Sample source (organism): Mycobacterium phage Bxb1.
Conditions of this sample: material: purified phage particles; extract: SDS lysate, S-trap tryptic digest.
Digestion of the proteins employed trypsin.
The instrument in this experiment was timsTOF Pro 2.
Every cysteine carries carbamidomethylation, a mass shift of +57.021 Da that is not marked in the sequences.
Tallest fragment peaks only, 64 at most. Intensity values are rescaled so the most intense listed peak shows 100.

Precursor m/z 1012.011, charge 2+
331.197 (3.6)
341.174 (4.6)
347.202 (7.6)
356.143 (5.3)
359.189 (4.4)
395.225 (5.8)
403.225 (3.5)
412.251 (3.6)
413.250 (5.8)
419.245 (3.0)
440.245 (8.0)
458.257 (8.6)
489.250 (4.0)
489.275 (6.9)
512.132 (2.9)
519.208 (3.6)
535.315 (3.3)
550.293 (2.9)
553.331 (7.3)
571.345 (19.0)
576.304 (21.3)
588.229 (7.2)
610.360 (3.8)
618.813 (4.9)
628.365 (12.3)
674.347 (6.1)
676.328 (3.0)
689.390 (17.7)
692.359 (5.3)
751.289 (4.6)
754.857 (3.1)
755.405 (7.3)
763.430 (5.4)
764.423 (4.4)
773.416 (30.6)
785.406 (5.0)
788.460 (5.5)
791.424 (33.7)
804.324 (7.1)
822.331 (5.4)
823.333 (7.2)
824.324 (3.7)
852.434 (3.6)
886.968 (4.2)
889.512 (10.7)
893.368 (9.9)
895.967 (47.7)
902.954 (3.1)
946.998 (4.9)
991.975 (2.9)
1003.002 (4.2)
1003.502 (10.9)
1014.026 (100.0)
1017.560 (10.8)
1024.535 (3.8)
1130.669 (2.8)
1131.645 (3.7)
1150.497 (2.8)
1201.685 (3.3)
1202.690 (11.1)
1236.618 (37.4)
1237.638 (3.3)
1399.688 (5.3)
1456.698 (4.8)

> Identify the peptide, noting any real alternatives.
MTPEEYAALQTVISAATAR
Probability correct: 99%

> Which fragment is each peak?
347.202 -> y3+; 356.143 -> PEE internal; 489.275 -> y5+; 519.208 -> PEEY internal; 576.304 -> y6+; 588.229 -> b5+; 689.390 -> y7+; 751.289 -> b6+; 788.460 -> y8+; 804.324 -> b7-H2O+; 822.331 -> b7+; 886.968 -> y17-H2O++; 889.512 -> y9+; 893.368 -> b8+; 895.967 -> y17++; 1003.002 -> precursor-H2O++; 1003.502 -> precursor-NH3++; 1017.560 -> y10+; 1201.685 -> y12+